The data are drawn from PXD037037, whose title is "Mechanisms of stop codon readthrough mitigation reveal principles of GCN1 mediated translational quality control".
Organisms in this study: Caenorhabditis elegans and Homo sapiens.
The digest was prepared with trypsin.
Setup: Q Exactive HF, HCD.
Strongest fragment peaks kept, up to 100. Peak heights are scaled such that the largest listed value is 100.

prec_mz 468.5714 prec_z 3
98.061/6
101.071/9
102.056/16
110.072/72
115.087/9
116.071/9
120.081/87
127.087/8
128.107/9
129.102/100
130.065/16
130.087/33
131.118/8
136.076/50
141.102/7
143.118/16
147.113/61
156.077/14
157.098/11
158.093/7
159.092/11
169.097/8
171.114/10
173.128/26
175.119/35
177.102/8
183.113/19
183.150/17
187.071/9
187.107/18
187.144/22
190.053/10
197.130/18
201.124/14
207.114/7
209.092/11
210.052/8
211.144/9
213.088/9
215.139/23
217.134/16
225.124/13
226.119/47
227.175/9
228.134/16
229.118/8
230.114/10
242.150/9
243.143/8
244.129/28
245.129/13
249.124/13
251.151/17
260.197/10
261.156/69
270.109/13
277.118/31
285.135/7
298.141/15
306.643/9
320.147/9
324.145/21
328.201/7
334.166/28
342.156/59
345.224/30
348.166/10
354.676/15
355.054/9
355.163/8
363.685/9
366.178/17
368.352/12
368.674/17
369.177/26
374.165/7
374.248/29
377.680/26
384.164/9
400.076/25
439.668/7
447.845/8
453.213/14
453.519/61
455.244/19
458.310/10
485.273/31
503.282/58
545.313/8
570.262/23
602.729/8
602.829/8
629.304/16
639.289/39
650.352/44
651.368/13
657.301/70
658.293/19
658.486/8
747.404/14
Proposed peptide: GFHLDSPFELNK, 0.99
Mods: none; Chemical formula: C65H94N16O19; Theoretical neutral mass: 1402.6881 Da; Explained intensity: 46%; Backbone bonds with an ion: 8 of 11; Protein match: cathepsin X (cpz-2, P92005); Taxon: Caenorhabditis elegans; Order taken from the database: G1-H3, E9-L10
Peak assignments: 102.056 is immonium E | 110.072 is immonium H | 120.081 is immonium F | 129.102 is y1-H2O | 130.087 is y1-NH3 | 147.113 is y1 | 177.102 is a2 | 243.143 is y4-H2O(2+) | 244.129 is y2-NH3 | 261.156 is y2 | 320.147 is b6-H2O(2+) | 324.145 is b3-H2O | 342.156 is b3 | 366.178 is HLD internal | 368.674 is b7-H2O(2+) | 377.680 is b7(2+) | 455.244 is b4 | 485.273 is y4-H2O | 503.282 is y4 | 570.262 is b5 | 629.304 is b11(2+) | 639.289 is b6-H2O | 650.352 is y5 | 657.301 is b6 | 747.404 is y6